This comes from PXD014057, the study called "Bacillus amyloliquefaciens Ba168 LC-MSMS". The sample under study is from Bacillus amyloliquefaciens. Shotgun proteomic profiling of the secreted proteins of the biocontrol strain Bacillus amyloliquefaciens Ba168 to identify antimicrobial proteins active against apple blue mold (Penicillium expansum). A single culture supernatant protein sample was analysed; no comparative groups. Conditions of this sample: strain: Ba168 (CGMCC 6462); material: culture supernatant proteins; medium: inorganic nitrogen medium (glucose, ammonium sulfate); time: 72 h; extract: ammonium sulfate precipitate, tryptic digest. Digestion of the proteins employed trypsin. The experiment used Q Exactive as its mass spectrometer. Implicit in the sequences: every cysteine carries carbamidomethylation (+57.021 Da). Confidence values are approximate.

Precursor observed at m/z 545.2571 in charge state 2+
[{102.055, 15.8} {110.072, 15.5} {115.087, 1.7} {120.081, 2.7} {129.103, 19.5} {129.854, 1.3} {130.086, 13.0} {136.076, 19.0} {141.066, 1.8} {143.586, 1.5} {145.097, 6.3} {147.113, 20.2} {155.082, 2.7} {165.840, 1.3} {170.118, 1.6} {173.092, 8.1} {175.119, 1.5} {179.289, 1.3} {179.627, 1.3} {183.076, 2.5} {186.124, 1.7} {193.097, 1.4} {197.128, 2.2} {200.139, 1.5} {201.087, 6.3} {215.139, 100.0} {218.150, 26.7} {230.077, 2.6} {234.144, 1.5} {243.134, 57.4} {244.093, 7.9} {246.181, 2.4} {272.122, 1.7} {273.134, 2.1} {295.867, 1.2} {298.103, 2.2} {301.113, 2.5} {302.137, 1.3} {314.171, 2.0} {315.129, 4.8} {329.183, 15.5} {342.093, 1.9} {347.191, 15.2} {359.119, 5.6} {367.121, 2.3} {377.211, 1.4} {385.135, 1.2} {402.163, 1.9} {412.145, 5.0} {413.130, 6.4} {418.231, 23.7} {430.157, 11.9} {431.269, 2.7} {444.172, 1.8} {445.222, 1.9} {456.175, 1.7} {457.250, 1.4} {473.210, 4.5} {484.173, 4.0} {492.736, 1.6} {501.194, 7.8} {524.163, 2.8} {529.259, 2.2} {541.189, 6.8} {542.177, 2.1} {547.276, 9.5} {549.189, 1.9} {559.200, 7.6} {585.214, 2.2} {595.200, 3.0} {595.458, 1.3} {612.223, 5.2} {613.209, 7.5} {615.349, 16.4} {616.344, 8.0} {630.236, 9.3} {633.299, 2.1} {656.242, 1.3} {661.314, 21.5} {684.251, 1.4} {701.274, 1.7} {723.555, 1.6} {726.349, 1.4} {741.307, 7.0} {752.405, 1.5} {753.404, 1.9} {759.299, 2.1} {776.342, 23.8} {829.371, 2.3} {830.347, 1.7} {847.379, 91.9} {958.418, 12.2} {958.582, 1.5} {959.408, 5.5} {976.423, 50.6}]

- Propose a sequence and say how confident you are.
  IEADNEAEAK
Confidence in the match: almost certain, 99%
Other contenders: n/a

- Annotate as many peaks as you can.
  147.113 = y(1); 218.150 = y(2); 347.191 = y(3); 418.231 = y(4); 547.276 = y(5); 661.314 = y(6); 776.342 = y(7); 847.379 = y(8); 976.423 = y(9); 243.134 = b(2); 314.171 = b(3); 129.103 = y(1)-H2O; 130.086 = y(1)-NH3; 200.139 = y(2)-H2O; 329.183 = y(3)-H2O; 529.259 = y(5)-H2O; 829.371 = y(8)-H2O; 830.347 = y(8)-NH3; 958.418 = y(9)-H2O; 215.139 = a(2); 173.092 = internal EA-CO; 183.076 = internal EA-H2O; 201.087 = internal EA; 230.077 = internal DN; 244.093 = internal NE; 272.122 = internal AEA; 301.113 = internal ADN; 315.129 = internal NEA; 359.119 = internal DNE; 430.157 = internal EADN; 444.172 = internal NEAE; 102.055 = Imm-E

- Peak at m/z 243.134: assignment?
  That peak, m/z 243.134, is b(2): the first 2 residues (IE), charge 1+.